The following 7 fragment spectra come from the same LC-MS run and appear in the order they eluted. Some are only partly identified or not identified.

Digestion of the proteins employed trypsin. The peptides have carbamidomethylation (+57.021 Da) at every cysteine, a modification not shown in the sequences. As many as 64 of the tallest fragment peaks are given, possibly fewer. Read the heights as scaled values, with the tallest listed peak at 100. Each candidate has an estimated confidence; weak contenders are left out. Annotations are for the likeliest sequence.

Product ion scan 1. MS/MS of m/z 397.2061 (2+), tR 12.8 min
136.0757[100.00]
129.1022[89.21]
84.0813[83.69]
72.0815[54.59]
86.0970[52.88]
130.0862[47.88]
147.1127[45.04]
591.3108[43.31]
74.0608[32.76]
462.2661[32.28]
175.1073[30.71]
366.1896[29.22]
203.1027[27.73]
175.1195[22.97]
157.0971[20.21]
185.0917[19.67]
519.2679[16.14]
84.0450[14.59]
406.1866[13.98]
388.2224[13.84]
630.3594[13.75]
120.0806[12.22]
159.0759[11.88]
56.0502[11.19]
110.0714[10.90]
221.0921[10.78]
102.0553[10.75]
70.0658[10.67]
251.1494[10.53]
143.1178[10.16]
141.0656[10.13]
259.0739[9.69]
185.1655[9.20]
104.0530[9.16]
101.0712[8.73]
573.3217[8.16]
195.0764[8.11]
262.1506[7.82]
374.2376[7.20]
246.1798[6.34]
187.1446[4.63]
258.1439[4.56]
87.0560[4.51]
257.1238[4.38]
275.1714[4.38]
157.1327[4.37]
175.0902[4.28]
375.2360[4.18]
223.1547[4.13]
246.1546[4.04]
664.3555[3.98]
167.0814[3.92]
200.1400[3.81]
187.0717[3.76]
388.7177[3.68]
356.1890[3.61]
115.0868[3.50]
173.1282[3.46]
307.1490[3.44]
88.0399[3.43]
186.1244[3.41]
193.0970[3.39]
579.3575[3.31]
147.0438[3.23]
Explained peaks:
m/z 175.1195: y1+ +R
m/z 262.1506: y2+ +S
m/z 375.2360: y3+ +L
m/z 462.2661: y4+ +S
m/z 591.3108: y5+ +E
m/z 203.1027: b2+ +TT
m/z 185.0917: b2-H2O+
m/z 74.0608: a1+
m/z 175.1073: a2+
m/z 84.0450: imm(E-H2O)
m/z 86.0970: imm(L/I)
m/z 102.0553: imm(E)
Interpretation: TTESLSR
Confidence: 80%
Measured neutral mass: 792.398 Da

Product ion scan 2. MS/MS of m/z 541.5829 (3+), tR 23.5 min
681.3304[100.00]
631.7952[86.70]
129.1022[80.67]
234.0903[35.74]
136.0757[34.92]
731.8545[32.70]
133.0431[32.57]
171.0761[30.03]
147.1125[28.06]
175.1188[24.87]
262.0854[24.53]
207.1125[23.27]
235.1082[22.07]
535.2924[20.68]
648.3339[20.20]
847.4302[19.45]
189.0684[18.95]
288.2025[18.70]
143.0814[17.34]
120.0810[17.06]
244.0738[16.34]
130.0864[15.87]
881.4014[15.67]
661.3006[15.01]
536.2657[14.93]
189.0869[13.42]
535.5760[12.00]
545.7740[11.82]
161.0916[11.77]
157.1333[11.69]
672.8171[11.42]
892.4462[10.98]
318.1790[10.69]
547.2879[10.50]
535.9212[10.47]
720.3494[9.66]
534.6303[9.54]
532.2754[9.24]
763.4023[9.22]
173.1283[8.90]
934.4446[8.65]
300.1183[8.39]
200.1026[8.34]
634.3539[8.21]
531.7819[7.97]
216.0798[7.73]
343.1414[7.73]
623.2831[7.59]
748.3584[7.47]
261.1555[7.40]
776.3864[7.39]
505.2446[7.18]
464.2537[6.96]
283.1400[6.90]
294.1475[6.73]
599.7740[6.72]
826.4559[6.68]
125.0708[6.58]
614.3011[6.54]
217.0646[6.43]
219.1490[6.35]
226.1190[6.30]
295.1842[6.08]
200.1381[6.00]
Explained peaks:
m/z 147.1125: y1+ +K
m/z 261.1555: y2+ +N
m/z 318.1790: y3+ +G
m/z 748.3584: y7+
m/z 934.4446: y8+ +W
m/z 545.7740: y9++ +R
m/z 631.7952: y11++ +GD
m/z 681.3304: y12++ +V
m/z 731.8545: y13++ +T
m/z 262.0854: b2+ +CT
m/z 129.1022: y1-H2O+
m/z 130.0864: y1-NH3+
m/z 623.2831: y11-NH3++
m/z 672.8171: y12-NH3++
m/z 244.0738: b2-H2O+
m/z 343.1414: b3-H2O+
m/z 133.0431: a1+
m/z 234.0903: a2+
m/z 535.5760: precursor-H2O+++
Interpretation: CTVGDRWSSQQGNK
Confidence: 99%
Modified residues: only the fixed ones
Precursor mass error: +0.1 ppm
Measured neutral mass: 1621.727 Da
Order not shown by the fragments: G4-D5, S8-Q11

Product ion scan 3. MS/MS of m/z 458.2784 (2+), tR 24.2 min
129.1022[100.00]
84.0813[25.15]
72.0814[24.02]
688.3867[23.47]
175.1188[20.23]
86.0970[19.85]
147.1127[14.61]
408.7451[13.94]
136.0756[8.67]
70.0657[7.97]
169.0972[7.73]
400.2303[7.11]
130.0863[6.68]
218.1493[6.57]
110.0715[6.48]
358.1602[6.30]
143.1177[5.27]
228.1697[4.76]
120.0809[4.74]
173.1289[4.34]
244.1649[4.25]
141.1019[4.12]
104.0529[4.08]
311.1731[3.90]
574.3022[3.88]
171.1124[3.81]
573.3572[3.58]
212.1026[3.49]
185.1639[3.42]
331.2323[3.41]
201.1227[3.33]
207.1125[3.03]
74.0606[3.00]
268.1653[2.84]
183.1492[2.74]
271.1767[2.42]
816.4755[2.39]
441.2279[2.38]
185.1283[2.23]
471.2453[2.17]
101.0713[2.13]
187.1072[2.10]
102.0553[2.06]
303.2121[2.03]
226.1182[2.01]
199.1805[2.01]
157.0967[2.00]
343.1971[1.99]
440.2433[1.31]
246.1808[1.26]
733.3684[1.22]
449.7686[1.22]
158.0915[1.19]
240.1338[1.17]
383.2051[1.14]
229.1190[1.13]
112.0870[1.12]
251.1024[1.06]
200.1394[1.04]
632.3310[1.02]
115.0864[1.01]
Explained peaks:
m/z 147.1127: y1+ +K
m/z 218.1493: y2+ +A
m/z 331.2323: y3+ +I
m/z 573.3572: y5+ +EL
m/z 688.3867: y6+ +D
m/z 228.1697: b2+ +KV
m/z 343.1971: b3+ +D
m/z 129.1022: y1-H2O+
m/z 130.0863: y1-NH3+
m/z 200.1394: y2-H2O+
m/z 201.1227: y2-NH3+
m/z 449.7686: precursor-NH3++
m/z 358.1602: internal-DEL
m/z 471.2453: internal-DELI
m/z 72.0814: imm(V)
m/z 84.0813: imm(K-NH3)
m/z 86.0970: imm(L/I)
m/z 102.0553: imm(E)
Interpretation: KVDELIAK
Confidence: 75%
Measured neutral mass: 914.542 Da

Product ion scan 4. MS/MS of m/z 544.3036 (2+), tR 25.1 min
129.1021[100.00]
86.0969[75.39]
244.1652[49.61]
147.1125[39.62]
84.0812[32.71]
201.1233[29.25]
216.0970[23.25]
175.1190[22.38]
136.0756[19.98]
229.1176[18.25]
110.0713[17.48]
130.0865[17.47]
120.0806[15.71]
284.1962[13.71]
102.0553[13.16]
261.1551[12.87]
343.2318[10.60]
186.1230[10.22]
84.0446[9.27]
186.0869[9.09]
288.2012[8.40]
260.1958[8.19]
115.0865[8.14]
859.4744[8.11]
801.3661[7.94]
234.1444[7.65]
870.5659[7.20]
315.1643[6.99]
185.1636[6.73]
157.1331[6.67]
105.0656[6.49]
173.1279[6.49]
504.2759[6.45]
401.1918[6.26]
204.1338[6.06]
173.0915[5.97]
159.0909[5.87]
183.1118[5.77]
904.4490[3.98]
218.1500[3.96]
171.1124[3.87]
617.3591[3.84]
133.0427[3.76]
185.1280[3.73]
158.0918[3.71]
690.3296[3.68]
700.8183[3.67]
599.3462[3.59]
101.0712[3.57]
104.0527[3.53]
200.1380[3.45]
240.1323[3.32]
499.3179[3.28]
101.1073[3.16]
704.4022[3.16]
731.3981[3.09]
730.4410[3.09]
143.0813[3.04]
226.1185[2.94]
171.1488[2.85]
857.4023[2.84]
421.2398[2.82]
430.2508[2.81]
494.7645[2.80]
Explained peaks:
m/z 147.1125: y1+ +K
m/z 261.1551: y2+ +N
m/z 504.2759: y4+ +KD
m/z 617.3591: y5+ +L
m/z 730.4410: y6+ +L
m/z 430.2508: y7++ +E
m/z 494.7645: y8++ +E
m/z 229.1176: b2+ +VE
m/z 129.1021: y1-H2O+
m/z 130.0865: y1-NH3+
m/z 599.3462: y5-H2O+
m/z 421.2398: y7-H2O++
m/z 201.1233: a2+
m/z 84.0446: imm(E-H2O)
m/z 84.0812: imm(K-NH3)
m/z 86.0969: imm(L/I)
m/z 101.1073: imm(K)
m/z 102.0553: imm(E)
Interpretation: VEELLKDNK
Confidence: 95%
Modified residues: none
Precursor mass error: +0.5 ppm
Measured neutral mass: 1086.593 Da
Order not shown by the fragments: K6-D7

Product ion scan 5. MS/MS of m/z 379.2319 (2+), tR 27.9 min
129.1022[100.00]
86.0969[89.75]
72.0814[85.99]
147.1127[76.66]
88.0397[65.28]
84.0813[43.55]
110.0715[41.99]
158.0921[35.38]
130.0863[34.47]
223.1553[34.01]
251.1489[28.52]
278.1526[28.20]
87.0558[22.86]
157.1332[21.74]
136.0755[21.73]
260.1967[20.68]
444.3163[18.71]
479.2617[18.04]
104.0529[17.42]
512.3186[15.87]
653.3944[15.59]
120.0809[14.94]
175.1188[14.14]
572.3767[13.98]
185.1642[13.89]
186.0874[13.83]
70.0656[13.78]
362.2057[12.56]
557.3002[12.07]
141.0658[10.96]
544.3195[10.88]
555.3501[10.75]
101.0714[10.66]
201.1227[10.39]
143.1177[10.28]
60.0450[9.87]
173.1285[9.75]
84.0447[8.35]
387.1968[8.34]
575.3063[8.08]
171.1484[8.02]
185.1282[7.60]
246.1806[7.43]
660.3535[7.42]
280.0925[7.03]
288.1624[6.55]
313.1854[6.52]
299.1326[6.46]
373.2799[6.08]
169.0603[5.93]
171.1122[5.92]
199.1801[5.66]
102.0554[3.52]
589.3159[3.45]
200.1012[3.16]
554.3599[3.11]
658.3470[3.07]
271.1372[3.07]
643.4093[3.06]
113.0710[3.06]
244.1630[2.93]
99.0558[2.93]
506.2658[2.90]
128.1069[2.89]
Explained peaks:
m/z 147.1127: y1+ +K
m/z 260.1967: y2+ +L
m/z 373.2799: y3+ +L
m/z 444.3163: y4+ +A
m/z 572.3767: y5+ +Q
m/z 643.4093: y6+ +A
m/z 186.0874: b2+ +NA
m/z 129.1022: y1-H2O+
m/z 130.0863: y1-NH3+
m/z 555.3501: y5-NH3+
m/z 169.0603: b2-NH3+
m/z 87.0558: a1+
m/z 158.0921: a2+
m/z 271.1372: internal-AQA
m/z 313.1854: internal-QAL
m/z 84.0447: imm(Q-NH3)
m/z 84.0813: imm(K-NH3)
m/z 86.0969: imm(L/I)
m/z 101.0714: imm(Q)
Interpretation: NAQALLK
Confidence: 95%
Modified residues: none
Precursor mass error: -0.2 ppm
Measured neutral mass: 756.449 Da
Order not shown by the fragments: none

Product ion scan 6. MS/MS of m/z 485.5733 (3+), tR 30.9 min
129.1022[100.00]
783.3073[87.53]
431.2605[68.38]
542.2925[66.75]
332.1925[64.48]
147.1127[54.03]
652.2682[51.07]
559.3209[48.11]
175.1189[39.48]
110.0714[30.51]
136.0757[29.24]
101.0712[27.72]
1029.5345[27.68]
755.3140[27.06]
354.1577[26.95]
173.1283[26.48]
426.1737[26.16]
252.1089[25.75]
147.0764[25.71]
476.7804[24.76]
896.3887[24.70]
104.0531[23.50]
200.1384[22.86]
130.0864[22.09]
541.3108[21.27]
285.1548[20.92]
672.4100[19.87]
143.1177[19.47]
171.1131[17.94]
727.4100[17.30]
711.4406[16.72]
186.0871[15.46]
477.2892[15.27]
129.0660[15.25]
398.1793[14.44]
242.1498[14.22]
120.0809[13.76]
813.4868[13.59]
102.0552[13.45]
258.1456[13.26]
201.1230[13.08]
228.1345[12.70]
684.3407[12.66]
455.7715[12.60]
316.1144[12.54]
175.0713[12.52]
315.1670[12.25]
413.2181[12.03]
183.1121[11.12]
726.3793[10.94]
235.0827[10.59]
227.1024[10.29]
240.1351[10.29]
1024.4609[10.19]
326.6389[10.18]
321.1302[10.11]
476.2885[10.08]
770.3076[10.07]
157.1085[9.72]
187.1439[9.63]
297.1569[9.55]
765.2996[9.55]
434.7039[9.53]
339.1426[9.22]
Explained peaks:
m/z 147.1127: y1+ +K
m/z 332.1925: y3+ +GQ
m/z 431.2605: y4+ +V
m/z 559.3209: y5+ +Q
m/z 672.4100: y6+ +I
m/z 1029.5345: y9+ +PEM
m/z 684.3407: y12++ +SNH
m/z 175.0713: b2+ +SS
m/z 426.1737: b4+ +NH
m/z 652.2682: b6+ +PE
m/z 326.6389: b6++
m/z 783.3073: b7+ +M
m/z 896.3887: b8+ +I
m/z 1024.4609: b9+ +Q
m/z 129.1022: y1-H2O+
m/z 130.0864: y1-NH3+
m/z 258.1456: y2-NH3+
m/z 315.1670: y3-NH3+
m/z 542.2925: y5-NH3+
m/z 765.2996: b7-H2O+
m/z 147.0764: a2+
m/z 398.1793: a4+
m/z 755.3140: a7+
m/z 186.0871: internal-GQ
m/z 200.1384: internal-QV-CO
m/z 227.1024: internal-PE
m/z 228.1345: internal-QV
m/z 242.1498: internal-IQ
m/z 252.1089: internal-NH
m/z 285.1548: internal-QVG
m/z 321.1302: internal-SNH-H2O
m/z 339.1426: internal-SNH
m/z 101.0712: imm(Q)
m/z 102.0552: imm(E)
m/z 104.0531: imm(M)
m/z 110.0714: imm(H)
Interpretation: SSNHPEMIQVGQK
Confidence: 99%
Modified residues: none
Precursor mass error: -0.2 ppm
Measured neutral mass: 1453.698 Da
Order not shown by the fragments: N3-H4, P5-E6, G11-Q12

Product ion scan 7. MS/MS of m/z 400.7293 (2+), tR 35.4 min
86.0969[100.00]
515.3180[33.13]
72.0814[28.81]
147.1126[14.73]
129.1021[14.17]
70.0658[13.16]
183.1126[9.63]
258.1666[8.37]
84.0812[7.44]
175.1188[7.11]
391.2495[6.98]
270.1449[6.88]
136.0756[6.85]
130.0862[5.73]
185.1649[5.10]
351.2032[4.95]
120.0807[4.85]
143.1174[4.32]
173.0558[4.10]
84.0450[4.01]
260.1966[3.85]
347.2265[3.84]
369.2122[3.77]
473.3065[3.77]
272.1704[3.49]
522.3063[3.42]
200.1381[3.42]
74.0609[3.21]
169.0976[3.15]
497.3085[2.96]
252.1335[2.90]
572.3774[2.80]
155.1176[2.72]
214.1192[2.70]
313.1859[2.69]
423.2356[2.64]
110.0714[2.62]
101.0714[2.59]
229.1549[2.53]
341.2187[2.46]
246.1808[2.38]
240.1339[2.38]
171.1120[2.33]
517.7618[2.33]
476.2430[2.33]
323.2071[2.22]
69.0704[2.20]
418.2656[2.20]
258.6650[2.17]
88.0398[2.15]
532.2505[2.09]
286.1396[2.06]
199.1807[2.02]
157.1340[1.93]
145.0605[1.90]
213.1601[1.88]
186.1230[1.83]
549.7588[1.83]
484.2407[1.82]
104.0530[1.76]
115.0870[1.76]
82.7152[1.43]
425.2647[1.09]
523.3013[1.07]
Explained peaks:
m/z 147.1126: y1+ +K
m/z 246.1808: y2+ +V
m/z 347.2265: y3+ +T
m/z 418.2656: y4+ +A
m/z 515.3180: y5+ +P
m/z 173.0558: b2+ +DG
m/z 286.1396: b3+ +I
m/z 129.1021: y1-H2O+
m/z 130.0862: y1-NH3+
m/z 229.1549: y2-NH3+
m/z 497.3085: y5-H2O+
m/z 88.0398: a1+
m/z 145.0605: a2+
m/z 143.1174: internal-GI-CO
m/z 169.0976: internal-PA
m/z 171.1120: internal-GI
m/z 252.1335: internal-PAT-H2O
m/z 270.1449: internal-PAT
m/z 369.2122: internal-PATV
m/z 70.0658: imm(P)
m/z 72.0814: imm(V)
m/z 74.0609: imm(T)
m/z 84.0812: imm(K-NH3)
m/z 86.0969: imm(L/I)
Interpretation: DGIPATVK
Confidence: 90%
Modified residues: none
Precursor mass error: +0.1 ppm
Measured neutral mass: 799.444 Da
Order not shown by the fragments: D1-G2